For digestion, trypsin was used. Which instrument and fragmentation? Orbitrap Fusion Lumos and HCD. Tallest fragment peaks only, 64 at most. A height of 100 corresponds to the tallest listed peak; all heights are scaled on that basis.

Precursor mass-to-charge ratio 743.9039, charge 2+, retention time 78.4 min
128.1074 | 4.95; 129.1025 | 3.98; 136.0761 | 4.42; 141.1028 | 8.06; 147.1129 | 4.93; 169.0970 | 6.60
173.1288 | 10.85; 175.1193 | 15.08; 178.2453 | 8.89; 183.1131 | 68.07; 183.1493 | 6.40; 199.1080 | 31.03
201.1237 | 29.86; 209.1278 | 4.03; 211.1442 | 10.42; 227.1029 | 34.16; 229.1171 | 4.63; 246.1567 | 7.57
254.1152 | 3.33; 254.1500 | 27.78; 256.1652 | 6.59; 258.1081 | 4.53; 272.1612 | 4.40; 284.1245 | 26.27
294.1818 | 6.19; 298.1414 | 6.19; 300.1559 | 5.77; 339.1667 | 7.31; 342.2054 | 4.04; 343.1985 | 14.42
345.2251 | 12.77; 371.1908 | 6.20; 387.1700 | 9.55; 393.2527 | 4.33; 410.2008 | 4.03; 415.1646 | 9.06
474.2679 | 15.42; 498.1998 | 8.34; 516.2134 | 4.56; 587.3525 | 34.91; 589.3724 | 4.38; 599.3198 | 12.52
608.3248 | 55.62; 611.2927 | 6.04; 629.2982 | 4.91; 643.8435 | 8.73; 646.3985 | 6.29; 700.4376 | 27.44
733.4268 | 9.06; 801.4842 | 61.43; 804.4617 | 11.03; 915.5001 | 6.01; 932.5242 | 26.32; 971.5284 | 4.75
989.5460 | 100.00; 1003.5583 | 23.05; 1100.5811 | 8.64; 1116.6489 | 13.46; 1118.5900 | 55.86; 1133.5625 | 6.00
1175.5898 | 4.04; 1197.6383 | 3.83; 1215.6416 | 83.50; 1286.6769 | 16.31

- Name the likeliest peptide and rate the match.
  {"VTAPEGMTILEVAR": 0.99}

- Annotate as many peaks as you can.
  141.10 = int(AP-28), 169.10 = int(AP), 173.13 = a2, 175.12 = y1, 183.11 = b2-18, 199.11 = int(PE-28), 201.12 = b2, 227.10 = int(PE), 229.12 = int(EV), 246.16 = y2, 254.15 = b3-18, 272.16 = b3, 284.12 = int(PEG), 298.14 = int(APE), 300.16 = int(EVA), 342.21 = int(LEV), 345.23 = y3, 415.16 = int(PEGM), 474.27 = y4, 516.21 = int(PEGMT), 587.35 = y5, 599.32 = y11-18^2, 608.32 = y11^2, 629.30 = int(PEGMTI), 643.84 = y12^2, 700.44 = y6, 801.48 = y7, 915.50 = y8-17, 932.52 = y8, 971.53 = y9-18, 989.55 = y9, 1100.58 = y10-18, 1118.59 = y10, 1197.64 = y11-18, 1215.64 = y11, 1286.68 = y12
Looks chimeric with: AADLIAQASGPVVFK (2+, m/z 743.92): 147.11 = y1, 258.11 = b3, 294.18 = y2, 371.19 = b4, 393.25 = y3, 589.37 = y5, 733.43 = y7, 804.46 = y8, 1003.56 = y10, 1116.65 = y11